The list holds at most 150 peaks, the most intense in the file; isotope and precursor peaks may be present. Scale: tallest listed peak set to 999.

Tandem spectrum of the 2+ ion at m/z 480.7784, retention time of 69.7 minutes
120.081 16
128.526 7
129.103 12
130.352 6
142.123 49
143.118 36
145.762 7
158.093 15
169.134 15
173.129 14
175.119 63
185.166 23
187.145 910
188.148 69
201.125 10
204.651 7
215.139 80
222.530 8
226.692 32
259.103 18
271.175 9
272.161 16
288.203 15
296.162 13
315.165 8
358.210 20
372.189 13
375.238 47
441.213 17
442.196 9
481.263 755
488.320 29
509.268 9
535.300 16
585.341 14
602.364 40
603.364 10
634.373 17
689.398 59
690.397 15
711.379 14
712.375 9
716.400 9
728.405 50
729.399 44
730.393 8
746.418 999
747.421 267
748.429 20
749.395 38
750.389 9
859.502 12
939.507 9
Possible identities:
* TIGSNLSIR, high
Mods: none | Precursor error: +2.3 ppm | Share of listed intensity explained: 70% | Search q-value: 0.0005 | Protein: X-ray repair cross-complementing protein 5 (XRCC5, P13010) | Protein positions: 252-260 | Peptide ends: one end was not made by the enzyme | Order not shown by the fragments: none
Ion assignments:
- y1-NH3, 158.093
- internal LS-CO, 173.129
- y1, 175.119
- a2, 187.145
- a2 13C, 188.148
- internal LS, 201.125
- b2, 215.139
- internal GSN, 259.103
- y2-NH3, 271.175
- b3, 272.161
- y2, 288.203
- internal SNL, 315.165
- y3-NH3, 358.210
- internal IGSN, 372.189
- y3, 375.238
- y4, 488.320
- y5-NH3, 585.341
- y5, 602.364
- y5 13C, 603.364
- y6, 689.398
- y6 13C, 690.397
- y7-H2O, 728.405
- y7, 746.418
- y7 13C, 747.421
- y7 13C2, 748.429
- y8, 859.502

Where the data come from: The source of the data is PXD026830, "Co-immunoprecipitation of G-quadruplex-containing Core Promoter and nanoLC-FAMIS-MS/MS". The sample comes from Homo sapiens. Sample details: strain: HEK293T; material: nuclear extract; extract: pull-down with biotinylated G4-containing core promoter DNA; treatment: vehicle (DMSO). Proteolysis: trypsin. Fragmentation by HCD; spectra measured on Orbitrap Exploris 480.